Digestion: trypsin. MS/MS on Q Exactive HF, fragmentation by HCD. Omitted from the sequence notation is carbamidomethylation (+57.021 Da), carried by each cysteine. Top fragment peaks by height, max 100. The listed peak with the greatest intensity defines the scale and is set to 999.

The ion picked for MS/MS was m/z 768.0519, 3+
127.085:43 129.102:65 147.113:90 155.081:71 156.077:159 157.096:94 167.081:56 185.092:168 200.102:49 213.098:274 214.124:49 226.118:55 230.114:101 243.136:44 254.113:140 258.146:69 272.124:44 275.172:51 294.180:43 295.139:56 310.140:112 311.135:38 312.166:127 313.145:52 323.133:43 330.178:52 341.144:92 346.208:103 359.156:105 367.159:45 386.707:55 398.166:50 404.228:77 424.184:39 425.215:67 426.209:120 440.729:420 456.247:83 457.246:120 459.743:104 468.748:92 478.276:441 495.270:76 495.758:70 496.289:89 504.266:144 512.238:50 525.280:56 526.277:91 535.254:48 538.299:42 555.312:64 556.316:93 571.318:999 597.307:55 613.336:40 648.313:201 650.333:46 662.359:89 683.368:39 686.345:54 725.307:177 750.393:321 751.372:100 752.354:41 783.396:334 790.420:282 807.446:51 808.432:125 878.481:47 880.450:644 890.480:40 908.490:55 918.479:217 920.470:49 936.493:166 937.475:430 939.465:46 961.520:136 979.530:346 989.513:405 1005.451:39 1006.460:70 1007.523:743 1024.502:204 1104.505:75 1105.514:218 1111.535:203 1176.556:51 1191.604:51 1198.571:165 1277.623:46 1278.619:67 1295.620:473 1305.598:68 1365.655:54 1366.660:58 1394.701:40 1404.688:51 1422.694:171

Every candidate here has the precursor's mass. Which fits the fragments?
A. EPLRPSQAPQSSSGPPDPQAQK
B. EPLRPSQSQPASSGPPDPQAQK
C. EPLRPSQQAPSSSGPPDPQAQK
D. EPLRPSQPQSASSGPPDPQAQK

C
Matching the b and y ions to the spectrum gives 18 for A, 17 for B, 23 for C and 17 for D.

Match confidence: 0.99
Peak assignments: 147.113 = y1+; 275.172 = y2+; 346.208 = y3+; 571.318 = y5+; 686.345 = y6+; 783.396 = y7+; 880.450 = y8+; 440.729 = y8++; 937.475 = y9+; 1024.502 = y10+; 1111.535 = y11+; 1198.571 = y12+; 1295.620 = y13+; 648.313 = y13++; 1366.660 = y14+; 496.289 = b4+; 808.432 = b7+; 936.493 = b8+; 468.748 = b8++; 1007.523 = b9+; 504.266 = b9++; 1191.604 = b11+; 1422.694 = b14+; 129.102 = y1-H2O+; 258.146 = y2-NH3+; 1277.623 = y13-H2O+; 478.276 = b4-H2O+; 662.359 = b6-H2O+; 790.420 = b7-H2O+; 918.479 = b8-H2O+; 459.743 = b8-H2O++; 989.513 = b9-H2O+; 495.758 = b9-NH3++; 1404.688 = b14-H2O+; 751.372 = b15-H2O++; 908.490 = a8+; 979.530 = a9+; 1394.701 = a14+; 127.085 = GP-CO internal; 155.081 = GP internal; 157.096 = PS-CO internal; 167.081 = PS-H2O internal; 185.092 = PS internal; 200.102 = QA internal; 226.118 = PQ internal; 254.113 = PSS-H2O internal; 272.124 = PSS internal; 310.140 = PPD internal; 341.144 = DPQ internal; 359.156 = PSSS internal; 367.159 = GPPD internal; 425.215 = QQAP internal; 1278.619 = y13-H2O+ M+1